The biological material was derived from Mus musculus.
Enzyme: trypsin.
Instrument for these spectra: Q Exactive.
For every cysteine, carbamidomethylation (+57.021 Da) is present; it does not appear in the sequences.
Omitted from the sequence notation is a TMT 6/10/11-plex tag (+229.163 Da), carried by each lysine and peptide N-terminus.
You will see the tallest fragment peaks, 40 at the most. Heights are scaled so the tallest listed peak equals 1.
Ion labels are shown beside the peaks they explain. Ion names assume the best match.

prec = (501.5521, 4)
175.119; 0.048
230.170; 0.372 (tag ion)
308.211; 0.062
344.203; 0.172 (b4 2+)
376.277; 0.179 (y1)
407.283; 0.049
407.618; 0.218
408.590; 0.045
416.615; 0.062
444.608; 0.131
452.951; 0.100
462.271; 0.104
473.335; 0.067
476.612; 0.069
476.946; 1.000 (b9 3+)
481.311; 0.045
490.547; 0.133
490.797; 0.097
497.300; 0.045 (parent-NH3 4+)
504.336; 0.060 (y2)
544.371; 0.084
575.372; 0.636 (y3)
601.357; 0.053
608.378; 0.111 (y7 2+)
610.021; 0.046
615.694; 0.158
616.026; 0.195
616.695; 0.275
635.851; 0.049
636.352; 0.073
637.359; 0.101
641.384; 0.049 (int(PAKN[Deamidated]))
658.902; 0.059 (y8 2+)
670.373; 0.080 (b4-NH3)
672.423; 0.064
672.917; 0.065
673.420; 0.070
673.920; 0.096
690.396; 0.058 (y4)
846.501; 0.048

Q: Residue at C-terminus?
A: K = lysine.

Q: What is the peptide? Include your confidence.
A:
#1 SVRDTPAKN[Deamidated]AQK - 99%